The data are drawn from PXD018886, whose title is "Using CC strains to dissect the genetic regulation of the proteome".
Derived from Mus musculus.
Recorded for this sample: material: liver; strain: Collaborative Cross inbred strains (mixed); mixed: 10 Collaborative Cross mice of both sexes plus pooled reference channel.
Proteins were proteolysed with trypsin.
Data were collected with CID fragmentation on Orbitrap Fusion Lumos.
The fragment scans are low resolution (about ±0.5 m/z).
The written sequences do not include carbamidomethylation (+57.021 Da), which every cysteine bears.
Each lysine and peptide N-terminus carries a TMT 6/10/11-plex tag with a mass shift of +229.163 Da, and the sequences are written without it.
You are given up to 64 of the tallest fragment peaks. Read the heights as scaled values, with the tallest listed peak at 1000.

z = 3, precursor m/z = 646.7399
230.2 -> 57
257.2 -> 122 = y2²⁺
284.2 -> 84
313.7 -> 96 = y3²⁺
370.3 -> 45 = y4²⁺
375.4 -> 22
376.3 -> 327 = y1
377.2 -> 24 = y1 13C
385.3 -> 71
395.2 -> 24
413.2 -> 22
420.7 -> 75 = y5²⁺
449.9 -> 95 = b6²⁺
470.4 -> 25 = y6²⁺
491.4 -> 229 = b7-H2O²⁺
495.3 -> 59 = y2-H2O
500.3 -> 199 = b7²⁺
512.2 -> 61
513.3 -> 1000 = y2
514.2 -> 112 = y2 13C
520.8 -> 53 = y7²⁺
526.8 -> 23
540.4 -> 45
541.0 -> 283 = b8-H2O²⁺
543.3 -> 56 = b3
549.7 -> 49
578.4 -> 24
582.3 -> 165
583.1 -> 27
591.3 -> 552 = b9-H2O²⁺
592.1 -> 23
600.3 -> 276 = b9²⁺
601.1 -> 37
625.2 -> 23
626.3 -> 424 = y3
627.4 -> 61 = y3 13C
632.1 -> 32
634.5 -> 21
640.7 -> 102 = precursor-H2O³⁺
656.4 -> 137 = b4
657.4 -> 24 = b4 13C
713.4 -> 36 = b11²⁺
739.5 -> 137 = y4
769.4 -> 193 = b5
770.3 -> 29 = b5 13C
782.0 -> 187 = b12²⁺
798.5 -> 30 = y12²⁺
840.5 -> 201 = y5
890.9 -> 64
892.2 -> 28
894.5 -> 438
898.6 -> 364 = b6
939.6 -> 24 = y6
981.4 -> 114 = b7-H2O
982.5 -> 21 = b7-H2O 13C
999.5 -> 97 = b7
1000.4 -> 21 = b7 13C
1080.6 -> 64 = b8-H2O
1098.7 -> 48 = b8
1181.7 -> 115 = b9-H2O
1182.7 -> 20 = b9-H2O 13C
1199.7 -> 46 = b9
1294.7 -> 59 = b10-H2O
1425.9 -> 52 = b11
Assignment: IAELLETVTLIHK (firm)
PTMs: only the fixed ones | Calculated mass: 1937.1967 Da | Matched intensity: 82% | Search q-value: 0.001 | Organism: Mus musculus | Order not shown by the fragments: A2-E3